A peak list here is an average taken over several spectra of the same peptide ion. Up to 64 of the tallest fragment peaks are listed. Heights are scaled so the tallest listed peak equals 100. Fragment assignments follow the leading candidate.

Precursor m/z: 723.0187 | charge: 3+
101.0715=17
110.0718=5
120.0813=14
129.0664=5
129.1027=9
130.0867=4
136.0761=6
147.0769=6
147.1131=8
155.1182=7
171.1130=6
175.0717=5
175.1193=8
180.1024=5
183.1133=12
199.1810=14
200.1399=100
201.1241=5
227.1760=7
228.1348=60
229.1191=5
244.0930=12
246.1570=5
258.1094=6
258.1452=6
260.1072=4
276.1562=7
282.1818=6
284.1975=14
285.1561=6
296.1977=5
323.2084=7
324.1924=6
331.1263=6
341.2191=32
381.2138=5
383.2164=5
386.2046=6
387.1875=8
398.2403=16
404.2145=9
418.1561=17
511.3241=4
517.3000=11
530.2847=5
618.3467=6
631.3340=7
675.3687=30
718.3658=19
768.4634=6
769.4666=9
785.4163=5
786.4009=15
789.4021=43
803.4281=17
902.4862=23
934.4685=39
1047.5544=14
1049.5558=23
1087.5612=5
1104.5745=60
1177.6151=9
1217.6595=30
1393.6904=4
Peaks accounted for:
mz,ion
175.1193,y1
246.1570,y2
383.2164,y3
530.2847,y4
631.3340,y5
718.3658,y6
789.4021,y7
902.4862,y8
1049.5558,y9
1177.6151,y10
1393.6904,y12
175.0717,b2
418.1561,b4
147.0769,a2
331.1263,int SQD
101.0715,immonium Q
110.0718,immonium H
120.0813,immonium F
Sequence: SSQDIAATSEQFIASTFHAR
Conf.: 99%
Other possibilities: none
Intensity explained: 25%; Bond coverage: 13 of 19; Order taken from the database: Q3-D4, I5-T8, S9-E10

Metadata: The biological source of the sample is Escherichia coli. Fragmentation by HCD.